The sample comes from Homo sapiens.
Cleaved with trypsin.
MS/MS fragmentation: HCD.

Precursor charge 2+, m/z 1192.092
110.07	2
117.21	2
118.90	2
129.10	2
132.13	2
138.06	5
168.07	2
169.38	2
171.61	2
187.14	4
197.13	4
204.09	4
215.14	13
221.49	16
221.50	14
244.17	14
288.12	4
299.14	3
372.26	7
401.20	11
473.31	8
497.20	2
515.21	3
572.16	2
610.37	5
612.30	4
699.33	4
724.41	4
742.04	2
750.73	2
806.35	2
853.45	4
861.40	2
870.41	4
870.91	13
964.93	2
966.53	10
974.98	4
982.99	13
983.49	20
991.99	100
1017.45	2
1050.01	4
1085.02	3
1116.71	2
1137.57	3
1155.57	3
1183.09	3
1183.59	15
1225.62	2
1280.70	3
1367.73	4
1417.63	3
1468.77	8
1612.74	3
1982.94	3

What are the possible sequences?
LTADPGGSSETSSQVLENHTKPK (confidence 99%)

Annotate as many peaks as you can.
110.07: imm(H) | 129.10: y1-H2O+ | 187.14: a2+ | 197.13: b2-H2O+ | 215.14: b2+ | 244.17: y2+ | 288.12: internal TAD | 299.14: internal PGGS | 372.26: y3+ | 401.20: b4+ | 473.31: y4+ | 515.21: internal PGGSSE | 610.37: y5+ | 612.30: b7+ | 699.33: b8+ | 724.41: y6+ | 853.45: y7+ | 966.53: y8+ | 982.99: y19-H2O++ | 983.49: y19-NH3++ | 991.99: y19++ | 1085.02: y21++ | 1183.09: prec-H2O++ | 1280.70: y11+ | 1367.73: y12+ | 1417.63: b15+ | 1468.77: y13+

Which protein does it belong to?
DNA repair protein complementing XP-C cells (XPC, Q01831), residues 339 to 361.

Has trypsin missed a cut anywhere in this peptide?
None were missed.

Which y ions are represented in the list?
y2, y3, y4, y5, y6, y7, y8, y11, y12, y13, y19 and y21.

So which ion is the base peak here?
m/z 991.99: y19++, the last 19 residues (PGGSSETSSQVLENHTKPK), charge 2+.